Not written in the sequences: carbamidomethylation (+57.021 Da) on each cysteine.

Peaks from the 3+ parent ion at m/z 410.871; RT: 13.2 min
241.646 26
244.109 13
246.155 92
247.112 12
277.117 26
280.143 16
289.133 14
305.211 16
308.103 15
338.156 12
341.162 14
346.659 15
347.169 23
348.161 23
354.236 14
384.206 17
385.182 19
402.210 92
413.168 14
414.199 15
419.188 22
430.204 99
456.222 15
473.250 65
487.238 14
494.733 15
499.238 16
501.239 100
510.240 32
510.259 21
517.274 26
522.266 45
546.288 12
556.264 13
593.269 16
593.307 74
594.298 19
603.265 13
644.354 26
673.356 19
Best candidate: RSGEAHAFEAR 99%
PTMs: none
Molecular formula: C51H79N19O17
Theoretical neutral mass: 1229.5901 Da
Cleavages seen: 5 of 10
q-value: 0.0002
From protein: Glutamate synthase [NADPH] large chain (gltB, A0A0H3CDU5)
Position in protein: 812-822
Residues whose order the peaks leave open: R1-E4, F8-E9, A10-R11
Fragment annotation:
241.646 26 n/a
244.109 13 n/a
246.155 92 y2
247.112 12 n/a
277.117 26 n/a
280.143 16 n/a
289.133 14 n/a
305.211 16 n/a
308.103 15 n/a
338.156 12 n/a
341.162 14 n/a
346.659 15 b7-NH3++
347.169 23 n/a
348.161 23 n/a
354.236 14 n/a
384.206 17 n/a
385.182 19 n/a
402.210 92 a4
413.168 14 n/a
414.199 15 n/a
419.188 22 n/a
430.204 99 b4
456.222 15 n/a
473.250 65 n/a
487.238 14 n/a
494.733 15 n/a
499.238 16 n/a
501.239 100 b5
510.240 32 n/a
510.259 21 n/a
517.274 26 n/a
522.266 45 y4
546.288 12 n/a
556.264 13 n/a
593.269 16 n/a
593.307 74 y5
594.298 19 n/a
603.265 13 n/a
644.354 26 n/a
673.356 19 n/a

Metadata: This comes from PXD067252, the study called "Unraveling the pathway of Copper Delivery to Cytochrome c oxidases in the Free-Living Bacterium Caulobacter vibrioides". Sampled organism(s): Caulobacter vibrioides NA1000. Experimental condition: strain: NA1000; material: whole cells. Digest: trypsin. The instrument was timsTOF Pro.